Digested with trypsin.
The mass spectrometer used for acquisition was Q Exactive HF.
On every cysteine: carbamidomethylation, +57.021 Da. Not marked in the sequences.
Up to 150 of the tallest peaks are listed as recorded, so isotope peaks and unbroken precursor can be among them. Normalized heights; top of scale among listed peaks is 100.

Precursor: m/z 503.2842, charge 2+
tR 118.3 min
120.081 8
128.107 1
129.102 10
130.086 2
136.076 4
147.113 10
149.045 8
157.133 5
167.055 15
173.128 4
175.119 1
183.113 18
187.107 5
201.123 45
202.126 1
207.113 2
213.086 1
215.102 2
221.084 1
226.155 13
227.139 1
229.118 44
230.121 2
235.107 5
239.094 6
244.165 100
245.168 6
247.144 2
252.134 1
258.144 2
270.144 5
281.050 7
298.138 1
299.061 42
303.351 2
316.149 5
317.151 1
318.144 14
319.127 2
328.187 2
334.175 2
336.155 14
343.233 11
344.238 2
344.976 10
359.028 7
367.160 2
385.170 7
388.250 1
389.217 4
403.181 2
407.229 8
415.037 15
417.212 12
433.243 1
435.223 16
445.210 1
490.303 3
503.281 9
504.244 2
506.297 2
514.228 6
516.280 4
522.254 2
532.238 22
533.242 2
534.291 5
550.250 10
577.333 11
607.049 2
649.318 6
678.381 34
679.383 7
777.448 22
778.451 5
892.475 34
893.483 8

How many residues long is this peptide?
9 residues long.

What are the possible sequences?
1. IDVTSFVPK [firm, 99%]

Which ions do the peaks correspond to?
immonium F (120.081) | y1-H2O (129.102) | y1-NH3 (130.086) | y1 (147.113) | internal-DV-CO (187.107) | a2 (201.123) | a2 13C (202.126) | internal-SF-CO (207.113) | internal-DV (215.102) | y2-H2O (226.155) | y2-NH3 (227.139) | b2 (229.118) | b2 13C (230.121) | internal-SF (235.107) | y2 (244.165) | y2 13C (245.168) | internal-FV (247.144) | internal-DVT-H2O (298.138) | internal-DVT (316.149) | internal-DVT 13C (317.151) | internal-TSF-H2O (318.144) | b3 (328.187) | internal-SFV (334.175) | internal-TSF (336.155) | y3 (343.233) | y3 13C (344.238) | internal-DVTS (403.181) | internal-VTSF (435.223) | y4 (490.303) | precursor^2 (503.281) | y5 (577.333) | y6 (678.381) | y6 13C (679.383) | y7 (777.448) | y7 13C (778.451) | y8 (892.475) | y8 13C (893.483)

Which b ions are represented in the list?
b2 and b3.

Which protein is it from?
Phenylalanine--tRNA ligase alpha subunit (pheS, B9L9K2, Nautilia profundicola), residues 84 to 92.

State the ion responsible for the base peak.
m/z 244.165 is labelled y2, which refers to the last 2 residues (PK), charge 1+.